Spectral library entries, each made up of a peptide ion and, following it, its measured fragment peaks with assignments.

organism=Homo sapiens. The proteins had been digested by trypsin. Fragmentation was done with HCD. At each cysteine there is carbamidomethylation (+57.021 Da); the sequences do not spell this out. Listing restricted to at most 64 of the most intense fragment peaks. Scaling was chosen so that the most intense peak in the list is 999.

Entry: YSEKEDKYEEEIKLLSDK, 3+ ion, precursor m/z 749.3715
171.076 174
171.112 146
175.119 283
197.129 227
210.025 646
212.041 157
214.154 173
223.108 324 a2
226.118 212
237.123 153
242.150 202
251.103 255 b2
261.156 202
262.139 146 y2
283.131 152
301.152 150
349.172 291 y3
414.232 151
462.257 215 y4
508.237 144 b4
514.261 202
575.341 340 y5
627.346 482
683.853 194 y11++
695.021 434 y17+++
703.437 399 y6
721.688 146
731.693 174
732.378 188
737.693 149
739.849 999
743.370 664 precursor-H2O+++
752.306 157 b6
796.394 157
796.905 190 y13-NH3++
805.423 215 y13++
816.522 283 y7
838.438 509
860.933 204 y14-H2O++
861.440 287 y14-NH3++
862.428 159
869.935 264 y14++
880.403 214 b7
885.515 713
886.519 924
887.511 174
892.926 158 b14++
933.985 327 y15++
945.565 220 y8
949.468 167 b15++
961.467 161
998.513 248 y16++
999.001 209
1042.017 197 y17++
1050.502 153 b17++
1074.607 232 y9
1077.502 171
1080.568 161
1117.543 170
1164.532 336
1165.551 214
1198.554 186
1203.642 208 y10
1255.565 666
Certainty: high, 99%